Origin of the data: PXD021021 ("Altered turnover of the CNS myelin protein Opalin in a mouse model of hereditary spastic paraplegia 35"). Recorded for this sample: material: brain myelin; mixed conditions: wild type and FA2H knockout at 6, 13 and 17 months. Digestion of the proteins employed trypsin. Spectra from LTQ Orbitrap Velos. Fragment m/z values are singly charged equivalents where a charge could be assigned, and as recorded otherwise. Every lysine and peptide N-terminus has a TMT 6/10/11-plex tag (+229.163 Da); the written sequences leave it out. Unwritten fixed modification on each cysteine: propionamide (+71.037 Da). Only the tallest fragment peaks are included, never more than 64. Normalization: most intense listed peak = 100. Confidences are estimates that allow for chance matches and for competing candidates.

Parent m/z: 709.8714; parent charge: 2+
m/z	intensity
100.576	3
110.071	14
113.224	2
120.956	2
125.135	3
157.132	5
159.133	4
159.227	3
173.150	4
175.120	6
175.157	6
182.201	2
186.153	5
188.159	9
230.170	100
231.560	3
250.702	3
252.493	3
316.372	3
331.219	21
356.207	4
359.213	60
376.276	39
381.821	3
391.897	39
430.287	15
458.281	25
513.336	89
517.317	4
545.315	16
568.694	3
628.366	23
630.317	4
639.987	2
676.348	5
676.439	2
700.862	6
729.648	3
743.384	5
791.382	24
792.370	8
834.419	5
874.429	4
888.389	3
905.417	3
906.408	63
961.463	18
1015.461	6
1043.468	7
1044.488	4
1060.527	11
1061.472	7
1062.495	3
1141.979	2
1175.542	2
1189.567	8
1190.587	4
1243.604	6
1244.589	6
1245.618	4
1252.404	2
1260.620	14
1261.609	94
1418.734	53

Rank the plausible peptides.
{"EVSMDDHK": 0.99}

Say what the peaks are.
{"immonium H": 110.071, "intact tag": 230.170, "a1": 331.219, "b1": 359.213, "y1": 376.276, "a2": 430.287, "b2": 458.281, "y2": 513.336, "a3": 517.317, "b3": 545.315, "y3": 628.366, "b4": 676.348, "precursor-18^2+": 700.862, "y4": 743.384, "b5": 791.382, "y5": 874.429, "b6": 906.408, "y6": 961.463, "b7": 1043.468, "y7": 1060.527, "precursor": 1418.734}

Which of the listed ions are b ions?
b1, b2, b3, b4, b5, b6 and b7.

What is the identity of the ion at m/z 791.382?
m/z 791.382 is identified as b5, representing the first 5 residues (EVSMD), charge 1+.

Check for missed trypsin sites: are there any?
Zero missed sites.